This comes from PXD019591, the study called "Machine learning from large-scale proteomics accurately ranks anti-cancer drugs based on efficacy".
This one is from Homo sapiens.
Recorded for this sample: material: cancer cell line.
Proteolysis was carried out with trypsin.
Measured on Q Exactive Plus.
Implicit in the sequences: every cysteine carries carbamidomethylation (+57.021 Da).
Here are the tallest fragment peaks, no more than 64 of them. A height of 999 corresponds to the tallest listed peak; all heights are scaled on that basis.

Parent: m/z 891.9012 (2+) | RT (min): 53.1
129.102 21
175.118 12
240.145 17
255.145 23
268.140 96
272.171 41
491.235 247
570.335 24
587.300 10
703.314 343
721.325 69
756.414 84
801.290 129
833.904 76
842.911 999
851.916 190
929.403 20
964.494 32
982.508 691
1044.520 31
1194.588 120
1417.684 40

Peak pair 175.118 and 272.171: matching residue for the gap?
Peak-to-peak difference 97.053; matches proline (P), residue mass 97.053.

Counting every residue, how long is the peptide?
15 residues.

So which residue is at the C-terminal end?
Arginine, R.

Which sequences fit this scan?
#1 [Gln->pyro-Glu]-QRPGS[Phospho]PDPEWGLQPR | 99%

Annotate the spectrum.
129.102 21 ?
175.118 12 y1
240.145 17 a2
255.145 23 y2-NH3
268.140 96 b2
272.171 41 y2
491.235 247 b5-H3PO4
570.335 24 y5
587.300 10 ?
703.314 343 b7-H3PO4
721.325 69 ?
756.414 84 y6
801.290 129 b7
833.904 76 ?
842.911 999 p-H3PO4++
851.916 190 ?
929.403 20 b9-H3PO4
964.494 32 y8-H2O
982.508 691 y8
1044.520 31 ?
1194.588 120 y10
1417.684 40 y13-H3PO4